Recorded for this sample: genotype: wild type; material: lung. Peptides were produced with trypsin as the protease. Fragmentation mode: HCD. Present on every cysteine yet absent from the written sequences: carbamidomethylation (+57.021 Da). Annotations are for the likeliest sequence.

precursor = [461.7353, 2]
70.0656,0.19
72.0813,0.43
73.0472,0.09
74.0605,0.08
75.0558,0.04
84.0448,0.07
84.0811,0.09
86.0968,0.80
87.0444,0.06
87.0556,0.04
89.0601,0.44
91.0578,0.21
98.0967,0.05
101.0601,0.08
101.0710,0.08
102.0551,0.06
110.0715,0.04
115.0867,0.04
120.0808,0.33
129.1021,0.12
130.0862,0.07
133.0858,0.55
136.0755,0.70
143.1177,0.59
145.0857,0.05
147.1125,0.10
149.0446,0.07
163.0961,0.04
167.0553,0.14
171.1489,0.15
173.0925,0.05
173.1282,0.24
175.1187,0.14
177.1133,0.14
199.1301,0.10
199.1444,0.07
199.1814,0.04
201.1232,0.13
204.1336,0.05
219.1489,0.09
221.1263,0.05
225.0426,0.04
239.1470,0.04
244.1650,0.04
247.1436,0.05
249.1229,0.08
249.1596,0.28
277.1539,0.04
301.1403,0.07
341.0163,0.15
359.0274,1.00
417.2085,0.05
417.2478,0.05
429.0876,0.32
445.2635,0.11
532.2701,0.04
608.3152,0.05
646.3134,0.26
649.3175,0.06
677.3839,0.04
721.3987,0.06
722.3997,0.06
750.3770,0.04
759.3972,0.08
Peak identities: 175.1187 [y1 +R], 417.2478 [y3 +LE], 532.2701 [y4 +D], 646.3134 [y5 +N], 759.3972 [y6 +L], 277.1539 [b2 +YL], 249.1596 [a2], 84.0448 [imm. E-H2O], 86.0968 [imm. L/I], 87.0556 [imm. N], 102.0551 [imm. E], 136.0755 [imm. Y]
Peptide: YLNDLER (confidence 70%)